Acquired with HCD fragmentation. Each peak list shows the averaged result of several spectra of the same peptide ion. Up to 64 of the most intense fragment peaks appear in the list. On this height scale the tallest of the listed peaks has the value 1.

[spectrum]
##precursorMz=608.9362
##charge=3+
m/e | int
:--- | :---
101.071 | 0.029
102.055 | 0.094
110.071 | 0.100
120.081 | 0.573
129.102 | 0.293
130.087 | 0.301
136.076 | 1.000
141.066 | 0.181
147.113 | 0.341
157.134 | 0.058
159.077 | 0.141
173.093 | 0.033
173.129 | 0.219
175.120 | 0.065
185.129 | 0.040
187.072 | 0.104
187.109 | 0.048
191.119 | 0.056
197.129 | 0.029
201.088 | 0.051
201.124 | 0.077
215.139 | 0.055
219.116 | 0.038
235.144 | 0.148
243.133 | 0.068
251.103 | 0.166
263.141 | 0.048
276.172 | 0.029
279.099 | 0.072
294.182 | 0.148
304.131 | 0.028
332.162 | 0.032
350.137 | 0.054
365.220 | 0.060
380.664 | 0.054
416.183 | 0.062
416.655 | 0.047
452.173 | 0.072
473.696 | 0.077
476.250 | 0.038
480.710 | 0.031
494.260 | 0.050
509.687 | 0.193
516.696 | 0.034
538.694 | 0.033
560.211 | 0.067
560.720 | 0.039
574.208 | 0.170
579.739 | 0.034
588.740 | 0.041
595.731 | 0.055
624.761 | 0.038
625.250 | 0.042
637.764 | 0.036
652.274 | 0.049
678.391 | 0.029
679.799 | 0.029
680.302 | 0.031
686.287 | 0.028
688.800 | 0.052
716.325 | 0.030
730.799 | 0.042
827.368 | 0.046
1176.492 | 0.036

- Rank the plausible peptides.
  ADYVSITDDEALEAFK with a potassium ion in place of a proton (+37.956 Da); the site is not settled (prob. 0.99)

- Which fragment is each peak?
  y1 147.113
y2 294.182
y3 365.220
y4 494.260
y6 678.391
y8^2+ 480.710
y10 1176.492
y10^2+ 588.740
y12^2+ 688.800
b2 187.072
b3 350.137
y1-18 129.102
y1-17 130.087
y2-18 276.172
y4-18 476.250
y10-18^2+ 579.739
y12-18^2+ 679.799
y12-17^2+ 680.302
a2 159.077
int(AL-28) 157.134
int(EA-28) 173.093
int(SI-28) 173.129
int(AL) 185.129
int(VS) 187.109
int(AF-28) 191.119
int(IT-18) 197.129
int(EA) 201.088
int(SI) 201.124
int(IT) 215.139
int(AF) 219.116
int(YV-28) 235.144
int(LE) 243.133
int(DY-28) 251.103
int(YV) 263.141
int(DY) 279.099
imm. E 102.055
imm. F 120.081
imm. Y 136.076

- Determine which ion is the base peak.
  m/z 136.076: imm. Y, the immonium ion of tyrosine.